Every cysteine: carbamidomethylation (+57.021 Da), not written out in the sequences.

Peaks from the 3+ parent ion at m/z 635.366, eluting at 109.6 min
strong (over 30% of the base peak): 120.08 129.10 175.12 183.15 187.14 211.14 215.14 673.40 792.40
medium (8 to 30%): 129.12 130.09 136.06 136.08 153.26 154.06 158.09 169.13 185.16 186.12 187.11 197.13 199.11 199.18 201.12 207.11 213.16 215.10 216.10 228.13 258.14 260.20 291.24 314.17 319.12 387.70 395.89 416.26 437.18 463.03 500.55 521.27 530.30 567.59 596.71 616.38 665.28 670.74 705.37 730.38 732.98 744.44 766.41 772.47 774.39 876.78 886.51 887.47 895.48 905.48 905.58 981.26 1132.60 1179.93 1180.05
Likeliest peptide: [+26.0157]-ALVSHNGSLINVGSLLQR
Match probability: 85%
Also possible: none of these (15%)
Share of listed intensity explained: 37%
Protein: Cell cycle and apoptosis regulator protein 2 (CCAR2, Q8N163)
Residues: 801-818
Organism: Homo sapiens
Fragment assignments:
y1	175.12
y3	416.26
y5	616.38
y6	673.40
y7	772.47
y8	886.51
b2	211.14
b7	705.37
b8	792.40
b9	905.48
y1-NH3	158.09
b8-H2O	774.39
b8-H2O++	387.70
b9-H2O	887.47
a2	183.15
int(GSL)	258.14

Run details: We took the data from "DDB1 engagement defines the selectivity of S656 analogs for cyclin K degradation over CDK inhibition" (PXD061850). This sample is of Homo sapiens origin. Sample details: strain: OCI-AML5; material: cells. Proteins were cut into peptides with trypsin. How were the spectra acquired? On Q Exactive HF, using HCD.